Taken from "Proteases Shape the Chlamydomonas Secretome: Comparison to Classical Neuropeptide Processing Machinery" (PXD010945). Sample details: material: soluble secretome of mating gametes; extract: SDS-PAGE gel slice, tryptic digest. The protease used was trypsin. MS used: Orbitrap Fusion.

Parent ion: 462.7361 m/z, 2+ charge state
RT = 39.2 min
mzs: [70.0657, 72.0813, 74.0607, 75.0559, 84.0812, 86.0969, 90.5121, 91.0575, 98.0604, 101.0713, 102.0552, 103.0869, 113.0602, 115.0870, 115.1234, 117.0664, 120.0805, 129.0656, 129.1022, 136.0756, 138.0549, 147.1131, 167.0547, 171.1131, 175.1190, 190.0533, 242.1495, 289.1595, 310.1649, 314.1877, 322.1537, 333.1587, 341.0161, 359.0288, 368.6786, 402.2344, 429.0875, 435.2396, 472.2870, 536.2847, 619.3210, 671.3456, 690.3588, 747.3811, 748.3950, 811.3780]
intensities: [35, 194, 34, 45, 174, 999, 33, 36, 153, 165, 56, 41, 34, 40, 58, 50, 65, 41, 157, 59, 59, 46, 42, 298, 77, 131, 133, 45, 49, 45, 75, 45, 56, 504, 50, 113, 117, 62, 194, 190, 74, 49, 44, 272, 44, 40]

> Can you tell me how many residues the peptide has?
A total of 8 residues.

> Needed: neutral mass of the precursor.
Take the m/z, subtract 1.00728, multiply what remains by 2, and you get 923.458 Da.

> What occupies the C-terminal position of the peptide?
It is arginine (R).

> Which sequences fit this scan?
LGAM(+15.99)TLM(+15.99)R, 99%

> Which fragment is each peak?
m/z 74.0607: imm(T)
m/z 86.0969: imm(L/I)
m/z 171.1131: b2
m/z 175.1190: y1
m/z 242.1495: b3
m/z 322.1537: y2
m/z 333.1587: y5-H2O++
m/z 368.6786: y6-H2O++
m/z 435.2396: y3
m/z 472.2870: y4-CH4SO
m/z 536.2847: y4
m/z 619.3210: y5-CH4SO
m/z 690.3588: y6-CH4SO
m/z 747.3811: y7-CH4SO
m/z 811.3780: y7

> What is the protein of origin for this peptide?
Arginine biosynthesis bifunctional protein ArgJ, chloroplastic (CHLRE_16g694850v5, A0A2K3CSB8), residues 398 to 405.